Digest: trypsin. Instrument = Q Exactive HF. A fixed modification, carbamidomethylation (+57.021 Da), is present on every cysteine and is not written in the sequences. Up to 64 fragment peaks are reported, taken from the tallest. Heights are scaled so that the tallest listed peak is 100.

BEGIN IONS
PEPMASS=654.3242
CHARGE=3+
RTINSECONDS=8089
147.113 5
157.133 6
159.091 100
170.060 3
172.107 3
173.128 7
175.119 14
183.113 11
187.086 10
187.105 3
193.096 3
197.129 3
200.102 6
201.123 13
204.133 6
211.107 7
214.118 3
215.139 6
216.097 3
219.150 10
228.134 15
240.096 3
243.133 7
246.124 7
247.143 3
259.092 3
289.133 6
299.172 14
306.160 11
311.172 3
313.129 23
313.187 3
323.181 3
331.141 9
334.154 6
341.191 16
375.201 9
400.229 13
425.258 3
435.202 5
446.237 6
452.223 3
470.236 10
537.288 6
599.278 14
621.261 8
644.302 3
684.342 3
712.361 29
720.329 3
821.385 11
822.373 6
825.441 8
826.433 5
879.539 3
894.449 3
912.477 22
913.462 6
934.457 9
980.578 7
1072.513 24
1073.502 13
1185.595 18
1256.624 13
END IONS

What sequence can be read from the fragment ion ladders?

The precursor is at m/z 654.3242, its charge is 3+, and its neutral mass is 1959.951 Da.

Starting from water plus a proton (19.018), the y series reads from the C-terminus:
y1 147.113: +128.095 = K
y2 204.133: +57.020 = G
y3 341.191: +137.058 = H
y4 470.236: +129.045 = E
y5 599.278: +129.042 = E
y6 712.361: +113.083 = L/I
y7 825.441: +113.080 = L/I
y8 912.477: +87.036 = S
y9 1072.513: +160.036 = C(+57.02)
y10 1185.595: +113.082 = L/I
y11 1256.624: +71.029 = A
Remainder from the last y ion to MH+: 704.33 = an open gap

These steps get as far as <gap 704.33>ALCSLLEEHGK, leaving the gaps open. Leu and Ile weigh the same, so both are written L.

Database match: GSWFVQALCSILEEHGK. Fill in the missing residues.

704.33 = GSWFVQ (calculated 704.328)
Whole peptide: calculated 1959.951 Da, measured 1959.951.

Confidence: near certain, 99%
Matched peaks:
- y1, 147.113
- Imm-W, 159.091
- int(QA-CO), 172.107
- int(SI-CO), 173.128
- int(SI-H2O), 183.113
- y2-NH3, 187.105
- int(QA), 200.102
- int(SI), 201.123
- y2, 204.133
- int(LE-CO), 215.139
- int(FV-CO), 219.150
- int(VQ), 228.134
- int(LE), 243.133
- int(FV), 247.143
- int(EE), 259.092
- int(VQA), 299.172
- int(WF-CO), 306.160
- b3-H2O, 313.129
- int(QAL), 313.187
- y3-H2O, 323.181
- b3, 331.141
- int(WF), 334.154
- y3, 341.191
- int(FVQ), 375.201
- int(FVQA), 446.237
- y4-H2O, 452.223
- y4, 470.236
- y5, 599.278
- y12-NH3++, 684.342
- y6, 712.361
- y7, 825.441
- y8, 912.477
- y9, 1072.513
- y10, 1185.595
- y11, 1256.624